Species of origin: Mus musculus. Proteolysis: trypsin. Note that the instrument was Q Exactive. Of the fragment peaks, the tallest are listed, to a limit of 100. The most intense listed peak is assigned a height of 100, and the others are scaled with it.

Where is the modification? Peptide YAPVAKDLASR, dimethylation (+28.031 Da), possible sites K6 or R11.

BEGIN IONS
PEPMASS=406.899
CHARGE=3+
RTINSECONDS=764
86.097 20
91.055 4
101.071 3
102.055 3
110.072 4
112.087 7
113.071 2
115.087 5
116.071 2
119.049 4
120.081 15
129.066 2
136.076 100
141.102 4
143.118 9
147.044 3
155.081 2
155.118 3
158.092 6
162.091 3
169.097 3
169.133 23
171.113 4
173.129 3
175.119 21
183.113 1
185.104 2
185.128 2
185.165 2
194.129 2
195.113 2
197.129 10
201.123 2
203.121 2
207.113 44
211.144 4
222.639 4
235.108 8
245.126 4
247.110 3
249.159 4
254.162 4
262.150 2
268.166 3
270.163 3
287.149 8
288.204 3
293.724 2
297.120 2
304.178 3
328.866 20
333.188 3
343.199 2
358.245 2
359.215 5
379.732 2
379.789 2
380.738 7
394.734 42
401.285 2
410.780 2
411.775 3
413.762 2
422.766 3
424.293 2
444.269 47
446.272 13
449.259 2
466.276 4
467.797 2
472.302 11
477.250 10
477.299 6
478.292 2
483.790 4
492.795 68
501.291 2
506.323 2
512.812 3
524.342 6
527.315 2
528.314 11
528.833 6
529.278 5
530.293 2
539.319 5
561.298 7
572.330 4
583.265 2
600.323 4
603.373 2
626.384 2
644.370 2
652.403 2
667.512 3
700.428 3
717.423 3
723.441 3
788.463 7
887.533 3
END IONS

The modification resides on K6; written in full, YAPVAK(me2)DLASR. When tested against y1 at 175.119, y4 at 446.272 and y5 at 561.298, the placement at K6 holds and the placement at R11 does not.

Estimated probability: 90%
Annotated peaks: 136.076 -> imm Y, 492.795 -> y9^2, 444.269 -> y8^2, 207.113 -> a2, 394.734 -> y7^2, 169.133 -> internal PV-CO, 175.119 -> y1, 86.097 -> imm L/I, 328.866 -> y9^3, 446.272 -> y4, 528.314 -> y10^2, 197.129 -> internal PV, 143.118 -> internal VA-CO, 235.108 -> b2, 788.463 -> y7, 561.298 -> y5, 112.087 -> imm R-NH3, 158.092 -> y1-NH3, 359.215 -> y6^2, 539.319 -> internal PVAK(me2)D, 141.102 -> internal AP-CO, 245.126 -> y2-NH3, 171.113 -> internal VA, 483.790 -> y9-H2O^2, 268.166 -> internal APV, 717.423 -> y6, 333.188 -> y3, 887.533 -> y8, 169.097 -> internal AP, 262.150 -> y2, 343.199 -> internal AK(me2)D, 424.293 -> internal PVAK(me2), 652.403 -> internal PVAK(me2)DL, 185.128 -> internal LA